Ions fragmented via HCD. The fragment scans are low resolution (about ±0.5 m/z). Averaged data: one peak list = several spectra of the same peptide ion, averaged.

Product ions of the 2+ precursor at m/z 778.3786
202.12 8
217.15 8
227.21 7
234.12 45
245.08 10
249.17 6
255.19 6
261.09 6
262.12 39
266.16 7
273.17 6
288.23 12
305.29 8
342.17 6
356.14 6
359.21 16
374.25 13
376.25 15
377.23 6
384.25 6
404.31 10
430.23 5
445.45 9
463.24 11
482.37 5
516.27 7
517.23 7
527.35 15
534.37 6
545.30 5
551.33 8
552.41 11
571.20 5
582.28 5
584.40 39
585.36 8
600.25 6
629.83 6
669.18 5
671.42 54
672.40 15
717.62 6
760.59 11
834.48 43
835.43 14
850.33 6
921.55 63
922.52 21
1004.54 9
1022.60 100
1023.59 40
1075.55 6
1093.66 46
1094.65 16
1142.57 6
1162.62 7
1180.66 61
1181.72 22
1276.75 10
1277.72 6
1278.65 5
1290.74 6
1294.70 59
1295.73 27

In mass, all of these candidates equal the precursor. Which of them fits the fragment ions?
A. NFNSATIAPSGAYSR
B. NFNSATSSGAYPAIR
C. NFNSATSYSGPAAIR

Result: C, NFNSATSYSGPAAIR. Matching the b and y ions to the spectrum gives 10 for A, 13 for B and 16 for C.

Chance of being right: 0.99
Peak labels: a2 at 234.12 | b2-17 at 245.08 | b2 at 262.12 | y2 at 288.23 | y3-17 at 342.17 | b3-17 or y3 at 359.21 | b3 at 376.25 | y4 at 430.23 | b4 at 463.24 | b5-18 at 516.27 | y5 at 527.35 | b5 at 534.37 | y6 at 584.40 | y6 iso1 at 585.36 | y7 at 671.42 | y7 iso1 at 672.40 | y8 at 834.48 | y8 iso1 at 835.43 | y9 at 921.55 | y9 iso1 at 922.52 | y10-18 at 1004.54 | y10 at 1022.60 | y10 iso1 at 1023.59 | y11-18 at 1075.55 | y11 at 1093.66 | y11 iso1 at 1094.65 | y12-18 at 1162.62 | y12 at 1180.66 | y12 iso1 at 1181.72 | y13-18 at 1276.75 | y13 at 1294.70 | y13 iso1 at 1295.73